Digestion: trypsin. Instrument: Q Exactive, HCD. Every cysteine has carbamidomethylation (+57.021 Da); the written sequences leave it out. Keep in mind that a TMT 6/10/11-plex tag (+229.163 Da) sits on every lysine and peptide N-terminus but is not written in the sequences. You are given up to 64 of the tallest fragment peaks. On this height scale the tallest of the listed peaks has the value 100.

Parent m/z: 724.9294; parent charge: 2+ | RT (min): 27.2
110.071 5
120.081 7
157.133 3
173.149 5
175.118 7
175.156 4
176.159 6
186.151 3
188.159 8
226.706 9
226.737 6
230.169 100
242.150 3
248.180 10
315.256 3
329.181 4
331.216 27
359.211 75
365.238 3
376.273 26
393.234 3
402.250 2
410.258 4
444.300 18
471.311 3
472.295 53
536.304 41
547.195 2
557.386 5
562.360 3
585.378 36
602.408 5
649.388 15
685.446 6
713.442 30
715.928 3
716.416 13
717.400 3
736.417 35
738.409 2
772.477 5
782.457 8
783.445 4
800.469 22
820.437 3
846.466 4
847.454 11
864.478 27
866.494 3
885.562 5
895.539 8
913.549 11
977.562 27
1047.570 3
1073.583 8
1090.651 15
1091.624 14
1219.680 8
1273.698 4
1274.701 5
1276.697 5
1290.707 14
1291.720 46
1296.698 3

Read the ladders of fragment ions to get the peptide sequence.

Charge 2+ and m/z 724.9294 put the neutral mass of the precursor at 1447.844 Da.

The y ladder begins at 19.018 (water plus a proton) and is read from the C-terminus:
y1 376.273: +357.255 = K(+229.16)
y2 536.304: +160.031 = C(+57.02)
y3 649.388: +113.084 = L/I
y4 736.417: +87.029 = S
y5 864.478: +128.061 = Q
y6 977.562: +113.084 = L/I
y7 1090.651: +113.089 = L/I
MH+ minus the last y ion: 358.20 = E with the terminal +229.16

b series (read from the N-terminus; start 1.007, a proton):
b1 359.211: +358.204 = E with the terminal +229.16
b2 472.295: +113.084 = L/I
b3 585.378: +113.083 = L/I
b4 713.442: +128.064 = Q
b5 800.469: +87.027 = S
b6 913.549: +113.080 = L/I
b7 1073.583: +160.034 = C(+57.02)
From the last b ion up to MH+ less water: 357.26 = K(+229.16)

EILQSICK, calculated mass 1447.847 Da, is the peptide that was matched. The ladders do not distinguish L from I.

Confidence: 99%
Explained peaks:
intact tag: 230.169
internal LQ: 242.150
internal LQS: 329.181
a1: 331.216
b1: 359.211
y1: 376.273
a2: 444.300
b2: 472.295
y2: 536.304
a3: 557.386
b3: 585.378
y3: 649.388
a4: 685.446
b4: 713.442
prec-18^2: 715.928
prec-17^2: 716.416
y4: 736.417
a5: 772.477
b5-18: 782.457
b5-17: 783.445
b5: 800.469
y5-18: 846.466
y5-17: 847.454
y5: 864.478
a6: 885.562
b6-18: 895.539
b6: 913.549
y6: 977.562
b7: 1073.583
y7: 1090.651